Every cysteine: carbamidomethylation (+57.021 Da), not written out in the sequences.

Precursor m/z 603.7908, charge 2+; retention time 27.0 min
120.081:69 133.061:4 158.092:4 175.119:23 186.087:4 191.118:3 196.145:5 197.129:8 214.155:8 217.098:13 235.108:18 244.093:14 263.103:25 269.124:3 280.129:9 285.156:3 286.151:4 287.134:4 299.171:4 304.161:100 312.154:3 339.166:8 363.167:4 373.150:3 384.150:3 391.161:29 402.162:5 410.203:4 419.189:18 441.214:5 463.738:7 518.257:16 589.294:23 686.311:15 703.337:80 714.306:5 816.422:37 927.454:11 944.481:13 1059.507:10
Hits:
- FDQINAVDER (confidence 0.99)
Formula: C51H79N15O19
Theoretical neutral mass: 1205.5677 Da
Mass error: -0.5 ppm
Matched intensity: 87%
Measured neutral mass: 1205.567 Da
Ions assigned: 120.08 = immonium F | 158.09 = y1-NH3 | 175.12 = y1 | 186.09 = NA internal | 235.11 = a2 | 244.09 = DQ internal | 263.10 = b2 | 285.16 = NAV internal | 286.15 = y2-H2O | 287.13 = y2-NH3 | 299.17 = INA internal | 304.16 = y2 | 363.17 = a3 | 373.15 = b3-H2O | 391.16 = b3 | 402.16 = y3-NH3 | 419.19 = y3 | 463.74 = y8-H2O²⁺ | 518.26 = y4 | 589.29 = y5 | 686.31 = y6-NH3 | 703.34 = y6 | 816.42 = y7 | 927.45 = y8-NH3 | 944.48 = y8 | 1059.51 = y9

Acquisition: Experimental condition: run type: standard. The fragmentation method was HCD. The peptides are synthetic standards.